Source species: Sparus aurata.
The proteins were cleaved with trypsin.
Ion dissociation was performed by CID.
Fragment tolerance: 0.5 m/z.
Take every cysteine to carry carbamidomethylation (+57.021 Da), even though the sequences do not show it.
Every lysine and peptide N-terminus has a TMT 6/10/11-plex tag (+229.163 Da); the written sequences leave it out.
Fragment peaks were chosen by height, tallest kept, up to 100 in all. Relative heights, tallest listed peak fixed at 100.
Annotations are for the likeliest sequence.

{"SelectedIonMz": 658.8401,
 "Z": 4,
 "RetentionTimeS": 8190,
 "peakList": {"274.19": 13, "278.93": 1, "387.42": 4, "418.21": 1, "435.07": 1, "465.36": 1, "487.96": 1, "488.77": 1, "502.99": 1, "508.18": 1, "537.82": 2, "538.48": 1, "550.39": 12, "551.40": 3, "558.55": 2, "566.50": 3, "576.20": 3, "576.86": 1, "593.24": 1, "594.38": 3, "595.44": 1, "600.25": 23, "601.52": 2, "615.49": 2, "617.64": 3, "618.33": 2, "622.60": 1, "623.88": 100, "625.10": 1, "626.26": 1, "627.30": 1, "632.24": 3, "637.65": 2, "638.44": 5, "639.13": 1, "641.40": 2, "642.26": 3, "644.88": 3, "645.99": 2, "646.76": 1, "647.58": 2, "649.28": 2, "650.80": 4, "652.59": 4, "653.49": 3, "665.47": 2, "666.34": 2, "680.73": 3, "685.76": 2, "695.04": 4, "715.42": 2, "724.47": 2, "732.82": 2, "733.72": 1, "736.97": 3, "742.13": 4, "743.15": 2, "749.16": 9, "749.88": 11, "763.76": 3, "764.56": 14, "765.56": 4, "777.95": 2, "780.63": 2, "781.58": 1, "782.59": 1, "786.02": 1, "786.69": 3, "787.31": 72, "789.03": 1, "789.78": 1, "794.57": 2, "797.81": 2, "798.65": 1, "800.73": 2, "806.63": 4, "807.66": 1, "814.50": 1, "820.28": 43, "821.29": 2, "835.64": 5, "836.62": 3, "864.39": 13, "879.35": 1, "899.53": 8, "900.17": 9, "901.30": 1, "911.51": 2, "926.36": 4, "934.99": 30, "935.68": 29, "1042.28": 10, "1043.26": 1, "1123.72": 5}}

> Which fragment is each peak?
ion	m/z
y2 +VR	274.19
y3 +I	387.42
y4 +Y	550.39
y6 +VD	764.56
y7 +A	835.64
b12^2	742.13
b13^2 +E	806.63
b14^2 +D	864.39
b15^2 +A	899.53
b16^2 +A	934.99
b18^2 +VD	1042.28
b19^2 +Y	1123.72
y4 isotope	551.40
y6 isotope	765.56
y7 isotope	836.62

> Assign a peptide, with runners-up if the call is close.
TLSPSHFGPESLEDAAVDYIVR [secure, 98%]